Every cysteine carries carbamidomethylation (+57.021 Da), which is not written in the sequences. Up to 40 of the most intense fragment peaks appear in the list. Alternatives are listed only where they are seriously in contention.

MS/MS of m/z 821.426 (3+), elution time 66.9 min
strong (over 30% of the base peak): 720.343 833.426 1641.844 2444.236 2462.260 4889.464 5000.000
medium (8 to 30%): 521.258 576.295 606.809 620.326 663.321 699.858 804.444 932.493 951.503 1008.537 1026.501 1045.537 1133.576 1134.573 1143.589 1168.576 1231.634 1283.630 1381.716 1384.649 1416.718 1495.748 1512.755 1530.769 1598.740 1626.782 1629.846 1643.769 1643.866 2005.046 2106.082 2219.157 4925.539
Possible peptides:
1. QELSTLKDDVTVSNVLGSYTHR (0.90)
PTMs: none
Formula: C105H172N30O38
Calculated monoisotopic mass: 2461.2449 Da
Intensity explained: 48%
Measured neutral mass: 2461.256 Da
Labelled peaks: 576.295 is y(4)+, 663.321 is y(5)+, 720.343 is y(6)+, 833.426 is y(7)+, 932.493 is y(8)+, 1133.576 is y(10)+, 2005.046 is y(18)+, 1416.718 is b(13)+, 1530.769 is b(14)+, 1629.846 is b(15)+, 606.809 is b(11)-H2O++, 699.858 is b(13)-H2O++, 1512.755 is b(14)-H2O+, 1231.634 is parent++, 2462.260 is parent+, 1134.573 is y(10)+ M+1

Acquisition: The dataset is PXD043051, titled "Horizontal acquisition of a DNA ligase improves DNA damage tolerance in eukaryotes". The sample analysed here came from Adineta vaga. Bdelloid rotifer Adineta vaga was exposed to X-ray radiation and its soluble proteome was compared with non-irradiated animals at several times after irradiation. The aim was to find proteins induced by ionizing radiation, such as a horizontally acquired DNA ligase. Protein digestion was performed with trypsin. Run on timsTOF Pro.